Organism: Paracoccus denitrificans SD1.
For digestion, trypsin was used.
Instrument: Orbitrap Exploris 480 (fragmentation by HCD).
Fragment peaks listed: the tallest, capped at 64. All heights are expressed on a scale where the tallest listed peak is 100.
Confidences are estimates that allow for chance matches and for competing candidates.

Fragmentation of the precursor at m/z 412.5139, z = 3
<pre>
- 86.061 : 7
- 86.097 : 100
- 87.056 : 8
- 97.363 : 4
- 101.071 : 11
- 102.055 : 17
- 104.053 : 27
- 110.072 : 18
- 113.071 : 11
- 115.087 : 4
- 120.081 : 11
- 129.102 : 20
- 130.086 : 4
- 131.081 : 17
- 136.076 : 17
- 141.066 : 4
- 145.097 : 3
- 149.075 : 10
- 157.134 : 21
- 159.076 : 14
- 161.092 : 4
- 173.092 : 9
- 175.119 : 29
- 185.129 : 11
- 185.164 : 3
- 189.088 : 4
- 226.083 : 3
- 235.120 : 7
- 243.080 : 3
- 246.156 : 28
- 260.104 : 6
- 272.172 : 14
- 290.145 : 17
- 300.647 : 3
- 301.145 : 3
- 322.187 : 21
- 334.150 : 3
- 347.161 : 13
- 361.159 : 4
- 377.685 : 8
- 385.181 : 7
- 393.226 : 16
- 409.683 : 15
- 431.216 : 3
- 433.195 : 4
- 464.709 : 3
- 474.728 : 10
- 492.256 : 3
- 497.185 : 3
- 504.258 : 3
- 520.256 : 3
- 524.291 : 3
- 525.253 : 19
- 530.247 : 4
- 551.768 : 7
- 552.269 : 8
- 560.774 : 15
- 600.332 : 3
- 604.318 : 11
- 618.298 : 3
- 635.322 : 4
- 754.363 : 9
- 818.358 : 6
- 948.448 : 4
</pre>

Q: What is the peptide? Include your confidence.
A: GTMQPHM[Oxidation]DFR (99%)

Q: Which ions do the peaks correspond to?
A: 101.071 imm(Q) | 104.053 imm(M) | 110.072 imm(H) | 120.081 imm(F) | 131.081 a_2 | 141.066 b_2-H2O | 159.076 b_2 | 175.119 y_1 | 322.187 y_2 | 361.159 y_5++ | 377.685 y_6-CH4SO++ | 409.683 y_6++ | 464.709 y_7-H2O++ | 754.363 y_6-CH4SO | 818.358 y_6